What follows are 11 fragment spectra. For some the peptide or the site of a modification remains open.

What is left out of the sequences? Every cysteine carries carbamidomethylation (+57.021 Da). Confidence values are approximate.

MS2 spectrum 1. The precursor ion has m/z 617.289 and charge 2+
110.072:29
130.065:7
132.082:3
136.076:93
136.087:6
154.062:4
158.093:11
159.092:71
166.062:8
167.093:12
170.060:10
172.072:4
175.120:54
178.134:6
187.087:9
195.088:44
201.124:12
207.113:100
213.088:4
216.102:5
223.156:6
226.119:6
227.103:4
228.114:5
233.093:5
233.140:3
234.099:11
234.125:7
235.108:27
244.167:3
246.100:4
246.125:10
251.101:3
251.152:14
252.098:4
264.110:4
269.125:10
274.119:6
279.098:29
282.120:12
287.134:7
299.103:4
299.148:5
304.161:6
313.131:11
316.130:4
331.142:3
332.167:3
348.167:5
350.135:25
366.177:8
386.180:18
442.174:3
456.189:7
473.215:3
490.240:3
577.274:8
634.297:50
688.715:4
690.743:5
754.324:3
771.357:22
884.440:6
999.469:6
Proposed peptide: AYDLHGSWER
P(correct): 0.99
Monoisotopic mass: 1232.5574 Da
Backbone bonds with an ion: 8 of 9
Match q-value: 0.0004
Peak annotations: 175.120 = y(1), 304.161 = y(2), 490.240 = y(3), 577.274 = y(4), 634.297 = y(5), 771.357 = y(6), 386.180 = y(6)++, 884.440 = y(7), 999.469 = y(8), 235.108 = b(2), 350.135 = b(3), 158.093 = y(1)-NH3, 287.134 = y(2)-NH3, 473.215 = y(3)-NH3, 754.324 = y(6)-NH3, 207.113 = a(2), 167.093 = HG-CO internal, 195.088 = HG internal, 223.156 = LH-CO internal, 246.125 = SW-CO internal, 251.101 = YD-CO internal, 251.152 = LH internal, 264.110 = HGS-H2O internal, 274.119 = SW internal, 279.098 = YD internal, 282.120 = HGS internal, 313.131 = GSW-H2O internal, 316.130 = WE internal, 331.142 = GSW internal, 366.177 = DLH internal, 110.072 = Imm-H, 136.076 = Imm-Y, 159.092 = Imm-W

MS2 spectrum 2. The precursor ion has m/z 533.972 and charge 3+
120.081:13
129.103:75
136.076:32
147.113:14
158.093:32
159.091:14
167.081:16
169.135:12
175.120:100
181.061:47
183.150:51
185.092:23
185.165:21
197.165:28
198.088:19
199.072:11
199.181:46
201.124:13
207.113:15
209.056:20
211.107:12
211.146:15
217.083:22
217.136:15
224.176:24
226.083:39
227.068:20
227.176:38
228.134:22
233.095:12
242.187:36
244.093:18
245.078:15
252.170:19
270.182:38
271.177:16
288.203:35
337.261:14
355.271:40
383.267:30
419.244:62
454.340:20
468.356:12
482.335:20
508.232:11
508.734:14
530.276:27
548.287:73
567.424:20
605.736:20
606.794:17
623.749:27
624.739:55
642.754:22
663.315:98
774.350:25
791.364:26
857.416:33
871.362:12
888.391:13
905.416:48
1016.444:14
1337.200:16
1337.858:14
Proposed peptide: IKLLVQNQDEMLR
P(correct): 0.98
Monoisotopic mass: 1598.8814 Da
Backbone bonds with an ion: 10 of 12
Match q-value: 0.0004
Source protein: ADP/ATP translocase (MGAL_10B012675, A0A8B6GV47)
Peak annotations: 175.120 = y(1), 288.203 = y(2), 419.244 = y(3), 548.287 = y(4), 663.315 = y(5), 905.416 = y(7), 242.187 = b(2), 355.271 = b(3), 468.356 = b(4), 567.424 = b(5), 158.093 = y(1)-NH3, 271.177 = y(2)-NH3, 530.276 = y(4)-H2O, 774.350 = y(6)-NH3, 888.391 = y(7)-NH3, 1016.444 = y(8)-NH3, 508.232 = y(8)-H2O++, 224.176 = b(2)-H2O, 337.261 = b(3)-H2O, 169.135 = b(3)-H2O++, 199.181 = LL-CO internal, 217.083 = DE-CO internal, 227.068 = DE-H2O internal, 227.176 = LL internal, 228.134 = VQ internal, 244.093 = QD internal, 245.078 = DE internal, 454.340 = KLLV internal, 508.734 = y(8)-H2O++ iso1

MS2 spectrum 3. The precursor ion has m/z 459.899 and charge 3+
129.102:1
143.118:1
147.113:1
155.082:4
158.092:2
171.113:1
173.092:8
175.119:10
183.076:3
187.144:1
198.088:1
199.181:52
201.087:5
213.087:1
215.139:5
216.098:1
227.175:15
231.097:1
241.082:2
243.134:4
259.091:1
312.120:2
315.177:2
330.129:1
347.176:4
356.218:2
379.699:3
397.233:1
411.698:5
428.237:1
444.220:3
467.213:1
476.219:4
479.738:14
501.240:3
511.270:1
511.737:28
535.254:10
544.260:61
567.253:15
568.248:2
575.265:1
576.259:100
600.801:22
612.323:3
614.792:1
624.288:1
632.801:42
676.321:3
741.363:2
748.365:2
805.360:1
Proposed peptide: LLEAEETNM[Oxidation]RR
P(correct): 0.99
Monoisotopic mass: 1376.6718 Da
Backbone bonds with an ion: 7 of 10
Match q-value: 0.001
Peak annotations: 175.119 = y(1), 347.176 = y(5)++, 411.698 = y(6)++, 476.219 = y(7)++, 511.737 = y(8)++, 576.259 = y(9)++, 632.801 = y(10)++, 227.175 = b(2), 356.218 = b(3), 158.092 = y(1)-NH3, 676.321 = y(5)-NH3, 315.177 = y(5)-CH4SO++, 805.360 = y(6)-NH3, 379.699 = y(6)-CH4SO++, 444.220 = y(7)-CH4SO++, 467.213 = y(7)-H2O++, 479.738 = y(8)-CH4SO++, 544.260 = y(9)-CH4SO++, 567.253 = y(9)-H2O++, 600.801 = y(10)-CH4SO++, 624.288 = y(10)-NH3++, 199.181 = a(2), 173.092 = EA-CO internal, 183.076 = EA-H2O internal, 198.088 = TN-H2O internal, 201.087 = EA internal, 213.087 = ET-H2O internal, 215.139 = LE-CO internal, 216.098 = TN internal, 231.097 = ET internal, 241.082 = EE-H2O internal, 243.134 = LE internal, 259.091 = EE internal, 312.120 = EAE-H2O internal, 330.129 = EAE internal

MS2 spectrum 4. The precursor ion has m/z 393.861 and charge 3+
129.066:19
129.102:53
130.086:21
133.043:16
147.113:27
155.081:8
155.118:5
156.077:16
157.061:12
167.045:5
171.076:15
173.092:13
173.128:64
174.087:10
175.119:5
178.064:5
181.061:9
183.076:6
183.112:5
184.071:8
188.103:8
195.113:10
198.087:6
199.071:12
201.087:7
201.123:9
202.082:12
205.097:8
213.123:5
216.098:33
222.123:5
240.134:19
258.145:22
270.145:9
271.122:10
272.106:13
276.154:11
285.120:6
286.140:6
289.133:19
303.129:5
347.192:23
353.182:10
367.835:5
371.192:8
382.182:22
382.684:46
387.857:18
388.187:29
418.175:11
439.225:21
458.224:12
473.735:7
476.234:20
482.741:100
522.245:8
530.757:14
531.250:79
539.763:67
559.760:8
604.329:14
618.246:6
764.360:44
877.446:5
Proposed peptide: TNSICKEAEK
P(correct): 0.99
Monoisotopic mass: 1178.5601 Da
Backbone bonds with an ion: 9 of 9
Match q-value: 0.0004
Source protein: Uncharacterized protein (MGAL_10B075831, A0A8B6FBQ4)
Peak annotations: 147.113 = y(1), 276.154 = y(2), 347.192 = y(3), 476.234 = y(4), 604.329 = y(5), 764.360 = y(6), 382.684 = y(6)++, 877.446 = y(7), 439.225 = y(7)++, 482.741 = y(8)++, 539.763 = y(9)++, 216.098 = b(2), 303.129 = b(3), 129.102 = y(1)-H2O, 130.086 = y(1)-NH3, 258.145 = y(2)-H2O, 458.224 = y(4)-H2O, 473.735 = y(8)-H2O++, 530.757 = y(9)-H2O++, 531.250 = y(9)-NH3++, 198.087 = b(2)-H2O, 199.071 = b(2)-NH3, 285.120 = b(3)-H2O, 188.103 = a(2), 387.857 = p-H2O+++, 388.187 = p-NH3+++, 173.092 = EA-CO internal, 173.128 = SI-CO internal, 174.087 = NS-CO internal, 183.076 = EA-H2O internal, 183.112 = SI-H2O internal, 184.071 = NS-H2O internal, 201.087 = EA internal, 201.123 = SI internal, 202.082 = NS internal, 289.133 = CK internal, 418.175 = CKE internal, 133.043 = Imm-C(cam)

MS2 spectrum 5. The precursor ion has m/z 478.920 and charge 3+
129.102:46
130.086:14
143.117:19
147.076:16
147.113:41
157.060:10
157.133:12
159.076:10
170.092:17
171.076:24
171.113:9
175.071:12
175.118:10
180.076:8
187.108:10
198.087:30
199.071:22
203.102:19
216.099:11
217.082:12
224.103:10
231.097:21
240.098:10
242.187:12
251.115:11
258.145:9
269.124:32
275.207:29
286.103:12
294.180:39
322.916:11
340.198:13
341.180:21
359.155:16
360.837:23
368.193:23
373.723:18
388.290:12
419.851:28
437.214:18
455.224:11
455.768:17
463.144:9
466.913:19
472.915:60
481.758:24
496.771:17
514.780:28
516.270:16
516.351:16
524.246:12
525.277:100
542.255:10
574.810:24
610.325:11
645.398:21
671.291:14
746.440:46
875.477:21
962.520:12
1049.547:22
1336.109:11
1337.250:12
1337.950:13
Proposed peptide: QSAVSSETEQLKK
P(correct): 0.99
Monoisotopic mass: 1433.7362 Da
Backbone bonds with an ion: 11 of 12
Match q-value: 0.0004
Source protein: Ribosome-binding protein 1 (MGAL_10B058790, A0A8B6CZE9)
Peak annotations: 147.113 = y(1), 275.207 = y(2), 388.290 = y(3), 516.351 = y(4), 645.398 = y(5), 746.440 = y(6), 373.723 = y(6)++, 875.477 = y(7), 962.520 = y(8), 481.758 = y(8)++, 1049.547 = y(9), 525.277 = y(9)++, 574.810 = y(10)++, 610.325 = y(11)++, 216.099 = b(2), 129.102 = y(1)-H2O, 130.086 = y(1)-NH3, 516.270 = y(9)-H2O++, 198.087 = b(2)-H2O, 199.071 = b(2)-NH3, 269.124 = b(3)-H2O, 368.193 = b(4)-H2O, 455.224 = b(5)-H2O, 542.255 = b(6)-H2O, 671.291 = b(7)-H2O, 472.915 = p-H2O+++, 143.117 = AV-CO internal, 147.076 = SS-CO internal, 157.060 = SS-H2O internal, 159.076 = SA internal, 171.113 = AV internal, 175.071 = SS internal, 187.108 = VS internal, 203.102 = ET-CO internal, 217.082 = SE internal, 231.097 = ET internal, 242.187 = LK internal, 258.145 = SAV internal, 359.155 = TEQ internal

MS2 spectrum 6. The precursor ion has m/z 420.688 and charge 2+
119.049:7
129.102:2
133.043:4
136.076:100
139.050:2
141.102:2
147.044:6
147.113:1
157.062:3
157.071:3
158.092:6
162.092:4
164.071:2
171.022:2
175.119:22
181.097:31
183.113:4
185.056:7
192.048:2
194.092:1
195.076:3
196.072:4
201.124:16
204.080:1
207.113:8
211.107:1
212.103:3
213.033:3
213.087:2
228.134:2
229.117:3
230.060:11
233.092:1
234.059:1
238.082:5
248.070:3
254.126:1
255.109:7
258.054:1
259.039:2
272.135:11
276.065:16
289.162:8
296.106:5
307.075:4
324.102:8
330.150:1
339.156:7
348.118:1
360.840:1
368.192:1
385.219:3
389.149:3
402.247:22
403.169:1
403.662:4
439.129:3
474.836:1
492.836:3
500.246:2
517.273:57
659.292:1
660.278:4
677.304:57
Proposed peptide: unknown

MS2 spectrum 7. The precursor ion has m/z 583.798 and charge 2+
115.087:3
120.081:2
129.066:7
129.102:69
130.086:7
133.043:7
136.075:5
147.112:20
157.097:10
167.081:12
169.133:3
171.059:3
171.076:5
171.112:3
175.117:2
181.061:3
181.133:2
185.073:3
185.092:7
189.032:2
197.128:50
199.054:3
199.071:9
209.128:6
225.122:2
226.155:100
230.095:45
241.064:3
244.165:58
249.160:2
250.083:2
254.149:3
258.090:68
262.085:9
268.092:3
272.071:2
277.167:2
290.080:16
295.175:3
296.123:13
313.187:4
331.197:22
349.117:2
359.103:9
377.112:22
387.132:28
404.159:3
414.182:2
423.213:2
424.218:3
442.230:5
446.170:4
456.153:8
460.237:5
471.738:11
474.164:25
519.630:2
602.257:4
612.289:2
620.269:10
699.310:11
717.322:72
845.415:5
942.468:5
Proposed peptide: KPESPCHSPK
P(correct): 0.60
Runners-up: none of these (0.40)
Peak annotations: 147.112 = y(1), 244.165 = y(2), 331.197 = y(3), 226.155 = b(2), 442.230 = b(4), 699.310 = b(6), 129.102 = y(1)-H2O, 130.086 = y(1)-NH3, 313.187 = y(3)-H2O, 209.128 = b(2)-NH3, 424.218 = b(4)-H2O, 474.164 = ESPC internal, 133.043 = Imm-C(cam)

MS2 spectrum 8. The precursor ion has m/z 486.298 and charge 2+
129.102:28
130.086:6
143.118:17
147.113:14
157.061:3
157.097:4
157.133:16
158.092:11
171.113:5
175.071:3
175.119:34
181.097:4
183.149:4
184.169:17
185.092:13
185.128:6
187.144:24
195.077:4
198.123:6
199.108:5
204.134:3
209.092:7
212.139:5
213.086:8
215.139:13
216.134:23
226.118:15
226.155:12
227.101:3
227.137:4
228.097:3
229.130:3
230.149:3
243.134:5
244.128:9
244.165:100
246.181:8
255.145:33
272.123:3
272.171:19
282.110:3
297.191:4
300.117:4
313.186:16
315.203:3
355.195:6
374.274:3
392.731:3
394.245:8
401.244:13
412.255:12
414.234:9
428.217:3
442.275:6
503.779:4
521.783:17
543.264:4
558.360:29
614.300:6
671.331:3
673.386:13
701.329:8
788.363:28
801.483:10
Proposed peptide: GIKDPSKVK
P(correct): 0.90
Monoisotopic mass: 970.5811 Da
Backbone bonds with an ion: 6 of 8
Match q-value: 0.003
Source protein: 60S ribosomal protein L4 C-terminal domain-containing protein (MGAL_10B053433, A0A8B6BSX6)
Peak annotations: 147.113 = y(1), 246.181 = y(2), 374.274 = y(3), 558.360 = y(5), 673.386 = y(6), 801.483 = y(7), 401.244 = y(7)++, 171.113 = b(2), 414.234 = b(4), 129.102 = y(1)-H2O, 130.086 = y(1)-NH3, 392.731 = y(7)-NH3++, 199.108 = b(4)-NH3++, 355.195 = b(7)-NH3++, 143.118 = a(2)

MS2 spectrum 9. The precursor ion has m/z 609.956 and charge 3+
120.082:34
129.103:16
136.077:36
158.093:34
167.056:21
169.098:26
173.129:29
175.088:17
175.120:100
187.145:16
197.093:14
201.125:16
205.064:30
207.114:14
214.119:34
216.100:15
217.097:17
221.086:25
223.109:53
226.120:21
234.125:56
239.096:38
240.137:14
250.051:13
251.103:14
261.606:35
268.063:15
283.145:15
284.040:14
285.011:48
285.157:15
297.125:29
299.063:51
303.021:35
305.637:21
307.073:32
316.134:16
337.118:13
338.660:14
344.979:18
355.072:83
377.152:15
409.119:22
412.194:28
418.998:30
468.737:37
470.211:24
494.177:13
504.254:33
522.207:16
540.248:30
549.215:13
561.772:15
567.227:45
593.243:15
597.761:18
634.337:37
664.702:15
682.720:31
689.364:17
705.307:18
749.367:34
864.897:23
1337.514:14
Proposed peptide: unidentified

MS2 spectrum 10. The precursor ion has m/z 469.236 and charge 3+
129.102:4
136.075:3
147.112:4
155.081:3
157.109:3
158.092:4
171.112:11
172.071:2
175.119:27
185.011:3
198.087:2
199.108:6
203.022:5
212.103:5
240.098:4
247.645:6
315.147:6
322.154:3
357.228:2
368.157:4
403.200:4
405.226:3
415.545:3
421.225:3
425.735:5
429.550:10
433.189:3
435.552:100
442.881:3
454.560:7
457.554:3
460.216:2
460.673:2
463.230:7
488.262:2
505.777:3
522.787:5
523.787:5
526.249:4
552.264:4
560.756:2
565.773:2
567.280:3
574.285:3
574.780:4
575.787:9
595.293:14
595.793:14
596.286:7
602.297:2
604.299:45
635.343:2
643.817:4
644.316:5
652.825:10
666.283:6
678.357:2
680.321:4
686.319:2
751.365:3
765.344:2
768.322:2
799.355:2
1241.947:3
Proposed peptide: TPGGGADRAEYRR
P(correct): 0.90
Monoisotopic mass: 1404.6858 Da
Backbone bonds with an ion: 6 of 12
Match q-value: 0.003
Source protein: Small subunit ribosomal protein S10e (MGAL_10B009147, A0A8B6F519)
Peak annotations: 175.119 = y(1), 247.645 = y(3)++, 425.735 = y(6)++, 575.787 = y(10)++, 604.299 = y(11)++, 403.200 = y(11)+++, 652.825 = y(12)++, 435.552 = y(12)+++, 199.108 = b(2), 157.109 = y(1)-H2O, 158.092 = y(1)-NH3, 567.280 = y(10)-NH3++, 595.293 = y(11)-H2O++, 643.817 = y(12)-H2O++, 644.316 = y(12)-NH3++, 171.112 = a(2), 463.230 = p-H2O+++, 172.071 = GGG internal, 212.103 = PGG internal, 136.075 = Imm-Y, 595.793 = y(11)-H2O++ iso1

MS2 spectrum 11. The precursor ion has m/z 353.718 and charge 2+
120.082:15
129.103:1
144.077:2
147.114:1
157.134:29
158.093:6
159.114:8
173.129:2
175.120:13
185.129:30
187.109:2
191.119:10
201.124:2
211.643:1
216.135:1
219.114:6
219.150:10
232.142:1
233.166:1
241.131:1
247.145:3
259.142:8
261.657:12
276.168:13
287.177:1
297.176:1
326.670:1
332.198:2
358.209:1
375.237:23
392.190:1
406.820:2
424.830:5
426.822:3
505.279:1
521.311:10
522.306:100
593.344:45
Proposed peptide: unidentified

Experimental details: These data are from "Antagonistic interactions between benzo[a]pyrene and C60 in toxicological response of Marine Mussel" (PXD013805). Species: Mytilus galloprovincialis. Digestive gland homogenised in RIPA buffer; 100 µg protein digested by FASP with trypsin, STAGE-tip cleanup; nano RSLC separation, positive ESI on Orbitrap Velos Pro, data-dependent top-10 CID, label-free. Recorded for this sample: material: digestive gland. Enzyme: trypsin. Spectrometer: LTQ Orbitrap Velos.